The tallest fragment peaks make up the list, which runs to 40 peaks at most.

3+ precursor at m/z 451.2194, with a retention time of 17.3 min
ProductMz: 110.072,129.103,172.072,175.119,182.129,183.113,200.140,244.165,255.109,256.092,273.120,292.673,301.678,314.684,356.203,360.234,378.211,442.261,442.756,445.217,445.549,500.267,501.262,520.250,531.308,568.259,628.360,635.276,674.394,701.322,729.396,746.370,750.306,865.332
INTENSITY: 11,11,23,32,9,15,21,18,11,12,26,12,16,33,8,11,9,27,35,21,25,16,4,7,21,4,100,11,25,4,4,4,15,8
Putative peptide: TRFDDDDRRR
Conf.: 0.99
Also possible: none in contention
Mods: none
Formula: C53H86N22O20
Monoisotopic mass: 1350.6389 Da
Mass error: -1.8 ppm
Intensity explained: 27%
Bond coverage: 5 of 9
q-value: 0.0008
Protein: Lupus La protein homolog (Ssb, P32067)
Location: 377-386
Protein's organism: Mus musculus
Precursor neutral mass: 1350.636 Da
Residues the ladder does not order: T1-D4
Assigned peaks:
mz,ion
175.119,y1
244.165,y3++
292.673,y4-H2O++
301.678,y4++
445.217,parent-H2O+++
445.549,parent-NH3+++
520.250,b4
635.276,b5
750.306,b6
865.332,b7

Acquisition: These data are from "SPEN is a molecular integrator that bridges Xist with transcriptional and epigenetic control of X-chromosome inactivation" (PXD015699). The sample under study is from Mus musculus. The sample: material: nuclear extract; extract: GFP-trap immunoprecipitate. Proteins were proteolysed with trypsin. Mass spectrometer: Q Exactive HF-X. Fragmentation method: HCD.